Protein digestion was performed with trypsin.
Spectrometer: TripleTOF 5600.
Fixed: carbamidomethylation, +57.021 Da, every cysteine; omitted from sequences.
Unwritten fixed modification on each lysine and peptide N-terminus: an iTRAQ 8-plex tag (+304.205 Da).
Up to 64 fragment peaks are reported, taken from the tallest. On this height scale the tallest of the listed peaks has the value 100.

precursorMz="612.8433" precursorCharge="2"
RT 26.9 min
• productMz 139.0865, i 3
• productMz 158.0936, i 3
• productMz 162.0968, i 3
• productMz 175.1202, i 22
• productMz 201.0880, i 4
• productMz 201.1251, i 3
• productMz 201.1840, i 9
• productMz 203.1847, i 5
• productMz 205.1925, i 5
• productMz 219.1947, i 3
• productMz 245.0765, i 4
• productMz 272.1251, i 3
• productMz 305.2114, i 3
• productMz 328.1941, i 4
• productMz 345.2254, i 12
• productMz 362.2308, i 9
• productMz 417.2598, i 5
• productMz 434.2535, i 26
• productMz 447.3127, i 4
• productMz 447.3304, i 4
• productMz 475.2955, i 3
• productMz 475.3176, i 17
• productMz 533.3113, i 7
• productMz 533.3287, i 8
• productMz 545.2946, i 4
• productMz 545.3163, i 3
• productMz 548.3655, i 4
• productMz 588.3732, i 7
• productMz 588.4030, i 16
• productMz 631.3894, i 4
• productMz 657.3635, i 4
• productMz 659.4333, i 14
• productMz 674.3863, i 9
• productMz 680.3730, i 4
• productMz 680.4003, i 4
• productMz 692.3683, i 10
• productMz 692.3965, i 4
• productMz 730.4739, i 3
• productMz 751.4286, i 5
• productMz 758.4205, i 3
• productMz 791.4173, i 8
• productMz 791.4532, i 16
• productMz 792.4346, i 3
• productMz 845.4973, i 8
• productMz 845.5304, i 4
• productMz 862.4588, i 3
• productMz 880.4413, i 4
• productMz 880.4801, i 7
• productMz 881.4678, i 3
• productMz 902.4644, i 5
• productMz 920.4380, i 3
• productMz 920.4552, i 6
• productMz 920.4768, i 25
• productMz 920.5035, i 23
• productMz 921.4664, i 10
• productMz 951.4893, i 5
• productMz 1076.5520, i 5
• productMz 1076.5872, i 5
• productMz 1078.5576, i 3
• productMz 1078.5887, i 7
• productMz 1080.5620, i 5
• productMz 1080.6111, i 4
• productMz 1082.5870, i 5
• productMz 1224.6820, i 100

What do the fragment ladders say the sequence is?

A precursor at m/z 612.8433 with charge 2+ means a neutral mass of 1223.672 Da.

Here is the y series, read from the C-terminus and starting from water plus a proton (19.018):
y1 175.1202: +156.1024 = R
y3 345.2254: +170.1052 = a gap consistent with A + V, or G + L/I
y5 545.2946: +200.0692 = a gap consistent with A + E
y6 692.3683: +147.0737 = F
y7 791.4532: +99.0849 = V
From: last y ion; to: whole peptide (MH+); difference: 433.23 = E with the terminal +304.21

b ions, from the N-terminus, starting at a proton (1.007):
b1 434.2535: +433.2462 = E with the terminal +304.21
b2 533.3287: +99.0752 = V
b3 680.4003: +147.0716 = F
b4 751.4286: +71.0283 = A
b5 880.4801: +129.0515 = E
What remains between the final b ion and the whole peptide (MH+, less water)? 326.19 = an open gap

Partial sequence: EVFAE[gap 170.1052]R.

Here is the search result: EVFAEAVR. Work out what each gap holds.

AV weighs 170.106, for the gap of 170.1052.
Whole peptide: calculated 1223.682 Da, measured 1223.672.

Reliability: 0.99
Matched peaks: b1+ = 434.2535, y1+ = 175.1202, y7+ = 791.4532, y3+ = 345.2254, y6+ = 692.3683, b2+ = 533.3287, b5+ = 880.4801, b4+ = 751.4286, y3-NH3+ = 328.1941, y5+ = 545.2946, b3+ = 680.4003, y1-NH3+ = 158.0936, internal AEA = 272.1251, tag ion = 305.2114, b5-H2O+ = 862.4588